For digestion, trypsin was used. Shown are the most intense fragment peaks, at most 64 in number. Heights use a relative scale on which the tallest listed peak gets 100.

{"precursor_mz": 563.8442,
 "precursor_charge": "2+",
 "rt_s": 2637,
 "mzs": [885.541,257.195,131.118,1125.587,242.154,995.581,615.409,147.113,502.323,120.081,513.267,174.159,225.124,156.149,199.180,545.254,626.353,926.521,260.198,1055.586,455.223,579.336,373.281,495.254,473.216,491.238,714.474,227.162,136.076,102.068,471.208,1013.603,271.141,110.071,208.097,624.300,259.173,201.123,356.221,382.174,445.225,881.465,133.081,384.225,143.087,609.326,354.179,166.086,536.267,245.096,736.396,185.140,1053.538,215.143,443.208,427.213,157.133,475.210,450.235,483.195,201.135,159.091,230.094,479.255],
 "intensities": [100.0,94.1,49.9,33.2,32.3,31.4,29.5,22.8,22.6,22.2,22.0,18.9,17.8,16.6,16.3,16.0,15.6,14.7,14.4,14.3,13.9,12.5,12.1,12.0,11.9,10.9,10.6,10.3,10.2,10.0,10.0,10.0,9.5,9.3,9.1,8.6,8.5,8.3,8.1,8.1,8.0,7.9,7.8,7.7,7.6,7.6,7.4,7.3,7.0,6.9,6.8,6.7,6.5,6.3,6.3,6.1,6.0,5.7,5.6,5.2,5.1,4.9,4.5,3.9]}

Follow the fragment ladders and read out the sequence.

The precursor has m/z 563.8442 and charge 2+, which gives a neutral mass of 1125.674 Da.

y series, read from the C-terminus, beginning at water plus a proton (19.018):
y1 147.113: +128.095 = K
y2 260.198: +113.085 = L/I
y3 373.281: +113.083 = L/I
y4 502.323: +129.042 = E
y5 615.409: +113.086 = L/I
y6 714.474: +99.065 = V
y8 885.541: +171.067 = a gap (could be G + N, in either order)
y9 1013.603: +128.062 = Q
From the last y ion to the intact peptide (MH+): 113.08 = L/I

Partial sequence: LQ{171.067}VLELLK. Each L may be isoleucine.

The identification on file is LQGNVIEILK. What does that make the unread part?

Gap 171.067 -> GN (171.064)
The peptide's calculated mass is 1125.676 Da.

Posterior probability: 99%
Explained peaks:
y1 147.113
b2-NH3 225.124
b2 242.154
y2 260.198
int(GNV) 271.141
int(IEI) 356.221
y3 373.281
int(GNVI) 384.225
b5-NH3 495.254
y4 502.323
y5 615.409
y6 714.474
b7-H2O 736.396
y8 885.541
y9-H2O 995.581
y9 1013.603